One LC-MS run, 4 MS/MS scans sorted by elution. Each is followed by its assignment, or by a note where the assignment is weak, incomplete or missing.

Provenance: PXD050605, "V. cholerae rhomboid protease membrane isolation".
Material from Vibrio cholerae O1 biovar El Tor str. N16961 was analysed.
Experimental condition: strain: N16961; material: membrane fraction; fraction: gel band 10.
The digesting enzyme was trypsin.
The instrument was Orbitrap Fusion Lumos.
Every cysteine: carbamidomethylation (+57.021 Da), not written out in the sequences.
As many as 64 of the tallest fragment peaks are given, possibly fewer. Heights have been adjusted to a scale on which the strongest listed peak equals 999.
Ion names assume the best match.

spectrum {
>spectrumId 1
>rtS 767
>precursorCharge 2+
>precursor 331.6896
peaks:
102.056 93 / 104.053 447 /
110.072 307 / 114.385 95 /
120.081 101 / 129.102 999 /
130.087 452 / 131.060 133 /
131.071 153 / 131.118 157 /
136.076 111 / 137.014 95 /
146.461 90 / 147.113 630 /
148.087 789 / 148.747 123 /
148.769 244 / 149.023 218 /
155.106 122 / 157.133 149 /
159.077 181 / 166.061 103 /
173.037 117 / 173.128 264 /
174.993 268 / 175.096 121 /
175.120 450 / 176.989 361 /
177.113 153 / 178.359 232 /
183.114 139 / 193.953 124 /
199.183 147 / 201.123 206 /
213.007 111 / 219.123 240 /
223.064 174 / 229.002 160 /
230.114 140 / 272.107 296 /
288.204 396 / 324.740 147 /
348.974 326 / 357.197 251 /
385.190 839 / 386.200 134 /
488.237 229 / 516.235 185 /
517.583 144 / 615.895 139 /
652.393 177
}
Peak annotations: no ion series assigned
Hits: none found

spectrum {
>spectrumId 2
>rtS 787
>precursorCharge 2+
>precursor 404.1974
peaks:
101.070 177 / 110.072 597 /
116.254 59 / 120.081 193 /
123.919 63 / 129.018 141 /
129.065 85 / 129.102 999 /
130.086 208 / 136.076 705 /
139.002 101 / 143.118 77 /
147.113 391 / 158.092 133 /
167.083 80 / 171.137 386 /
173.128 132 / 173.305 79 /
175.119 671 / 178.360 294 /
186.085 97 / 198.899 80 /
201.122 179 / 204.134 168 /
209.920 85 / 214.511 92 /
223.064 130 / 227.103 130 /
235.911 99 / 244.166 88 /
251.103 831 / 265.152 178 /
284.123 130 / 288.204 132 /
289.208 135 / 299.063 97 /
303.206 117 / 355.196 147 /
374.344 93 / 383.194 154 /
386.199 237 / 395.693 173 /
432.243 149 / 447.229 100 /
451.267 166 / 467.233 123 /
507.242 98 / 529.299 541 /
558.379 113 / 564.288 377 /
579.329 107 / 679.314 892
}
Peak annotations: 129.102 (y1-H2O); 251.103 (a2); 136.076 (imm. Y); 529.299 (y5); 147.113 (y1); 130.086 (y1-NH3); 265.152 (y5^2); 383.194 (internal-PEGV); 432.243 (y4); 284.123 (internal-PEG); 303.206 (y3)
Hits: {"DYPEGVK": 0.75}

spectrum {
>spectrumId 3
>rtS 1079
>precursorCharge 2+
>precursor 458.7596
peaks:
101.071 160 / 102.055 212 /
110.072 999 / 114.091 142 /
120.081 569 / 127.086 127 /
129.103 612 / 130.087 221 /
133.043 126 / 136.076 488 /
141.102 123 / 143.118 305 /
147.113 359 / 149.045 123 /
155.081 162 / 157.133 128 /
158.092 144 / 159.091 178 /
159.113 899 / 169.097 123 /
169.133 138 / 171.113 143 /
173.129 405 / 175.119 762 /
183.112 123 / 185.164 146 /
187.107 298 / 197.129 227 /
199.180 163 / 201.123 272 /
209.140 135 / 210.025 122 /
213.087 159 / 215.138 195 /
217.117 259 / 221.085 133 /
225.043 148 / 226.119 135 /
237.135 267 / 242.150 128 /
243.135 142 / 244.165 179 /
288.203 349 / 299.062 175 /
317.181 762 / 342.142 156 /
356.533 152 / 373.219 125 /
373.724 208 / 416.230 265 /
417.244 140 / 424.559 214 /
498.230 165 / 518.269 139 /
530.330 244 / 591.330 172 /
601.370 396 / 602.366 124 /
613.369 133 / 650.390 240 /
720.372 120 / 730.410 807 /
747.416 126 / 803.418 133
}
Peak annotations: 159.113 (a2); 730.410 (y6); 175.119 (y1); 601.370 (y5); 288.203 (y2); 187.107 (b2); 530.330 (y4); 102.055 (imm. E); 158.092 (y1-NH3); 417.244 (y3); 169.097 (b2-H2O)
Hits: {"SVEALELR": 0.95}
Mass error: +2.3 ppm
Protein match: Biopolymer transport protein ExbB-related protein (VC_1547, Q9KRT8)
Location: 326-333
Residues whose order the peaks leave open: S1-V2

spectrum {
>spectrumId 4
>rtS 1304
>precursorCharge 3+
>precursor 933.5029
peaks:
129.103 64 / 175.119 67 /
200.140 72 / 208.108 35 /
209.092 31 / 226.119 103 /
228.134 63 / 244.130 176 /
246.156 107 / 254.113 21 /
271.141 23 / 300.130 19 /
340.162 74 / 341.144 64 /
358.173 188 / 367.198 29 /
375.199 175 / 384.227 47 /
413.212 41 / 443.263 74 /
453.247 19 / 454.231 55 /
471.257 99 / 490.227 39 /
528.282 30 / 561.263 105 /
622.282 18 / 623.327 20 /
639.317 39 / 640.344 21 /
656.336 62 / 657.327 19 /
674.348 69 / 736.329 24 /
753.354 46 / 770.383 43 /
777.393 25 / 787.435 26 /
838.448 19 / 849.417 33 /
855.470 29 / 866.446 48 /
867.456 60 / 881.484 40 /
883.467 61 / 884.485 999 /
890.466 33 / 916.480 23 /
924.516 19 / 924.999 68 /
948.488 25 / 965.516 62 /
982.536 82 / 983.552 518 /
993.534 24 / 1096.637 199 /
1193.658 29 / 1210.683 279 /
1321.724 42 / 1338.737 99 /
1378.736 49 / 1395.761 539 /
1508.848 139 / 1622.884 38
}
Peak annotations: no ion series assigned
Hits: none found